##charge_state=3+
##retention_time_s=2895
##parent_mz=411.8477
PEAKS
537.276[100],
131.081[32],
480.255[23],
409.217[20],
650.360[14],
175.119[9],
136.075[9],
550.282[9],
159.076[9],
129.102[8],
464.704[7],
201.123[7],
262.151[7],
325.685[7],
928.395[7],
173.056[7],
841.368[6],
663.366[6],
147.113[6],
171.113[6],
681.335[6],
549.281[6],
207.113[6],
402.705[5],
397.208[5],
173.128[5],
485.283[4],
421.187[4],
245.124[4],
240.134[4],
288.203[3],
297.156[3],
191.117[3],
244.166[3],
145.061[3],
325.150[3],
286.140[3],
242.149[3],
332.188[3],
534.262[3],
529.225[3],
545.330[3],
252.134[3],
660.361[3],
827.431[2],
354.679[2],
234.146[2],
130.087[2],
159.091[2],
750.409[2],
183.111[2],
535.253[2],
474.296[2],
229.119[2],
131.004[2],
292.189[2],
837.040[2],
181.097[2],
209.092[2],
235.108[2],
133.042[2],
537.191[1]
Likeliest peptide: SAFSC(+57.02)FHYSK [99%]
Calculated monoisotopic mass: 1232.5284 Da
Error: -5.8 ppm
Share of listed intensity explained: 26%
Fragment matches: {"y1": 147.113, "y2": 234.146, "y3": 397.208, "y4": 534.262, "y5": 681.335, "y6": 841.368, "y6++": 421.187, "y7": 928.395, "y7++": 464.704, "b2": 159.076, "y1-H2O": 129.102, "y1-NH3": 130.087, "y8-H2O++": 529.225, "a2": 131.081, "immonium C(cam)": 133.042, "immonium Y": 136.075}
Probably mixed in: GDLGAFSR, charge 2, m/z 411.71; its peaks: b2 173.056, y1 175.119, y2 262.151, b3 286.140, y3 409.217, y4 480.255, y5 537.276, y6 650.360

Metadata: Sample organism: Cricetulus griseus. Sample details: strain: CHO-K1 (monoclonal antibody producing); material: cells; medium: SFM-II; treatment: 37 °C (no shift). Proteins were proteolysed with trypsin. Instrument: Orbitrap Eclipse (fragmentation by HCD).